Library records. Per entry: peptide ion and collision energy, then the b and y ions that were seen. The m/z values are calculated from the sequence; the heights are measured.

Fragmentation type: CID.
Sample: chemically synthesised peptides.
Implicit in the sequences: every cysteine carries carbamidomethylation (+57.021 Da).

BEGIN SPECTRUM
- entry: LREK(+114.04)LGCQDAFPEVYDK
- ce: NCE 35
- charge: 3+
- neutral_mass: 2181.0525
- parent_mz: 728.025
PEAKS
750.367:999 [y6]
716.854:729 [b11++]
643.320:649 [b10++]
897.435:400 [y7]
607.801:390 [b9++]
879.436:270 [b14++]
968.472:250 [y8]
1083.499:250 [y9]
653.314:220 [y5]
754.457:220 [b5]
524.271:190 [y4]
550.287:160 [b8++]
425.203:150 [y3]
686.298:130 [y11++]
641.373:120 [b4]
486.258:110 [b7++]
542.253:110 [y9++]
829.901:90 [b13++]
1018.481:90 [b16++]
606.283:80 [y10++]
714.809:80 [y12++]
811.478:80 [b6]
262.140:70 [y2]
971.509:70 [b7]
1211.558:70 [y10]
375.687:60 [y6++]
270.192:50 [b2]
771.351:50 [y13++]
892.420:50 [y14++]
960.967:50 [b15++]
399.235:40 [b3]
449.221:40 [y7++]
765.380:40 [b12++]
406.243:30 [b6++]
956.941:30 [y15++]
1034.991:30 [y16++]
1432.700:30 [b11]
262.639:20 [y4++]
377.732:20 [b5++]
484.740:20 [y8++]
321.190:10 [b4++]
327.161:10 [y5++]
1099.568:10 [b8]
END SPECTRUM

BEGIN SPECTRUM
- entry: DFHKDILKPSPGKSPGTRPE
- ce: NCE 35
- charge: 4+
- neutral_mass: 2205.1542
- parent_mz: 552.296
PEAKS
732.404:999 [b13++]
605.315:699 [y12++]
328.672:649 [y6++]
656.336:579 [y6]
517.616:400 [b14+++]
499.277:370 [b8++]
513.272:320 [y10++]
372.188:280 [y7++]
648.694:270 [y18+++]
521.967:230 [y15+++]
559.283:230 [y5]
775.920:230 [b14++]
869.452:210 [b7]
403.879:180 [y12+++]
743.368:180 [y7]
502.262:160 [y4]
603.007:160 [y17+++]
643.283:140 [b5]
668.356:130 [b12++]
488.605:120 [b13+++]
997.547:100 [b8]
446.577:80 [y13+++]
528.257:80 [b4]
560.309:80 [y16+++]
400.162:70 [b3]
756.367:70 [b6]
669.362:60 [y13++]
245.113:50 [y2]
401.214:50 [y3]
654.690:50 [b18+++]
687.041:50 [b19+++]
484.272:40 [y14+++]
725.904:40 [y14++]
591.319:30 [b10++]
639.846:30 [b11++]
697.716:30 [y19+++]
871.463:30 [y8]
342.517:20 [y10+++]
435.229:20 [b7++]
436.235:20 [y8++]
445.907:20 [b12+++]
464.746:20 [y9++]
568.974:20 [b16+++]
782.446:20 [y15++]
839.960:20 [y16++]
201.111:10 [y3++]
215.099:10 [b5+++]
426.900:10 [b11+++]
556.788:10 [y11++]
1181.631:10 [b10]
END SPECTRUM

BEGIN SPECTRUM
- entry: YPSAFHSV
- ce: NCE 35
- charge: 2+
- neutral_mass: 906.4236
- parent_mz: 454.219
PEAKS
372.687:999 [y7++]
647.315:679 [y6]
261.123:440 [b2]
395.680:320 [b7++]
744.367:190 [y7]
703.320:140 [b6]
489.246:100 [y4]
205.118:80 [y2]
352.164:70 [b6++]
560.283:70 [y5]
324.161:60 [y6++]
342.177:40 [y3]
348.155:40 [b3]
419.193:30 [b4]
566.261:10 [b5]
790.352:10 [b7]
END SPECTRUM

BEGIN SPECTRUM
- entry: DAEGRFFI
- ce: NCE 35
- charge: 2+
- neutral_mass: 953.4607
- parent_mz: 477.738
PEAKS
823.373:999 [b7]
639.361:989 [y5]
768.404:849 [y6]
412.190:659 [b7++]
384.706:609 [y6++]
187.071:380 [b2]
316.114:260 [b3]
676.305:240 [b6]
279.170:180 [y2]
529.237:180 [b5]
426.239:120 [y3]
420.224:80 [y7++]
582.340:50 [y4]
373.135:20 [b4]
END SPECTRUM

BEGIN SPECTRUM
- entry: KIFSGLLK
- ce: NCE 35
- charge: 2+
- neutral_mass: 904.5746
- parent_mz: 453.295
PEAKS
664.403:999 [y6]
777.487:829 [y7]
759.476:140 [b7]
517.334:130 [y5]
646.392:120 [b6]
242.186:80 [b2]
430.302:80 [y4]
147.113:60 [y1]
389.255:60 [b3]
260.197:50 [y2]
380.242:50 [b7++]
373.281:10 [y3]
476.287:10 [b4]
END SPECTRUM

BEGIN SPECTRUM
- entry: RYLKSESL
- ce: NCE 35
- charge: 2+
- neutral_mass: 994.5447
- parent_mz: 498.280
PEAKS
433.256:999 [b3]
561.351:959 [b4]
777.425:529 [b6]
432.732:430 [b7++]
389.216:390 [b6++]
219.134:310 [y2]
648.383:250 [b5]
563.304:120 [y5]
320.172:80 [b2]
324.695:70 [b5++]
348.177:60 [y3]
839.451:60 [y7]
435.209:50 [y4]
676.388:40 [y6]
864.457:40 [b7]
281.179:30 [b4++]
282.155:30 [y5++]
END SPECTRUM

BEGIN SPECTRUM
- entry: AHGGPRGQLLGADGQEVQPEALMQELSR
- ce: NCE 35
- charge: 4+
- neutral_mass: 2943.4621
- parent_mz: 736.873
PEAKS
886.445:999 [b18++]
772.882:819 [b16++]
587.300:689 [y10++]
728.038:430 [b22+++]
857.419:370 [b25+++]
708.361:290 [b15++]
1173.593:280 [y10]
548.613:250 [b17+++]
924.124:240 [b27+++]
515.590:230 [b16+++]
895.113:230 [b26+++]
651.330:180 [y11++]
763.377:170 [y6]
822.416:170 [b17++]
700.864:130 [y12++]
632.336:120 [y5]
666.664:120 [b20+++]
915.439:110 [y16++]
1035.012:110 [b21++]
771.718:100 [b23+++]
814.405:100 [b24+++]
876.461:100 [y7]
504.278:90 [y4]
1091.554:90 [b22++]
558.307:80 [b12++]
591.299:80 [b18+++]
857.925:80 [y15++]
947.498:80 [y8]
262.151:70 [y2]
829.414:70 [y14++]
1036.010:70 [y19++]
644.331:60 [b14++]
765.385:60 [y13++]
912.796:60 [y26+++]
999.493:60 [b20++]
1301.652:60 [y11]
375.235:50 [y3]
522.789:50 [b11++]
615.821:50 [b13++]
633.322:50 [b7]
842.431:50 [y23+++]
874.464:50 [b9]
934.972:50 [b19++]
494.278:40 [b10++]
1285.624:40 [b25++]
382.192:30 [y6++]
538.774:30 [y9++]
893.789:30 [y25+++]
979.468:30 [y18++]
987.548:30 [b10]
1092.552:30 [y20++]
1156.581:30 [y21++]
1157.074:30 [b23++]
429.890:20 [b14+++]
438.734:20 [y7++]
472.576:20 [b15+++]
474.253:20 [y8++]
576.300:20 [b6]
623.650:20 [b19+++]
950.957:20 [y17++]
958.482:20 [y27+++]
1044.570:20 [b11]
1076.541:20 [y9]
288.654:10 [b6++]
317.164:10 [b7++]
410.883:10 [b13+++]
437.736:10 [b9++]
761.380:10 [b8]
1115.607:10 [b12]
1221.103:10 [b24++]
1230.634:10 [b13]
1287.655:10 [b14]
END SPECTRUM

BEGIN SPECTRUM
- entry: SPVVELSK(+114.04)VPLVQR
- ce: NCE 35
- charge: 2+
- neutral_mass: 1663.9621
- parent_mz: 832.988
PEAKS
612.383:999 [y5]
1053.594:509 [b9]
711.451:330 [y6]
1040.621:200 [y8]
954.525:190 [b8]
712.388:120 [b7]
953.589:110 [y7]
1153.705:100 [y9]
625.356:90 [b6]
1282.748:80 [y10]
512.271:70 [b5]
1362.799:70 [b12]
691.412:50 [y11++]
303.178:40 [y2]
383.229:30 [b4]
402.246:30 [y3]
1263.731:30 [b11]
284.160:20 [b3]
515.330:20 [y4]
740.946:20 [y12++]
789.472:20 [y13++]
1381.816:20 [y11]
1490.858:20 [b13]
577.356:10 [y9++]
1150.647:10 [b10]
END SPECTRUM

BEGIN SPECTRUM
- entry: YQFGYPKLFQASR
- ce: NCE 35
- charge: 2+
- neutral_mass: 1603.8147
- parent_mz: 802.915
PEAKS
946.547:999 [y8]
657.354:470 [y11++]
1313.700:200 [y11]
1166.632:190 [y10]
721.399:160 [y6]
608.315:110 [y5]
292.129:80 [b2]
659.282:80 [b5]
473.777:70 [y8++]
1109.610:70 [y9]
583.819:50 [y10++]
997.514:40 [b8]
461.247:30 [y4]
496.219:30 [b4]
849.494:30 [y7]
333.188:20 [y3]
439.198:20 [b3]
555.309:20 [y9++]
1144.583:20 [b9]
1272.641:10 [b10]
1430.710:10 [b12]
END SPECTRUM

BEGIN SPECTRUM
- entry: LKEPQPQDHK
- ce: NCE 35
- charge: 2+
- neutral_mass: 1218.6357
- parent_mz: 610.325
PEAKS
936.479:999 [b8]
849.421:869 [y7]
371.229:649 [b3]
284.172:350 [y2]
978.464:220 [y8]
242.186:200 [b2]
624.310:180 [y5]
596.340:150 [b5]
1073.537:80 [b9]
489.736:60 [y8++]
537.272:60 [b9++]
553.783:60 [y9++]
399.199:50 [y3]
752.369:50 [y6]
468.282:40 [b4]
821.452:40 [b7]
527.257:30 [y4]
693.393:30 [b6]
END SPECTRUM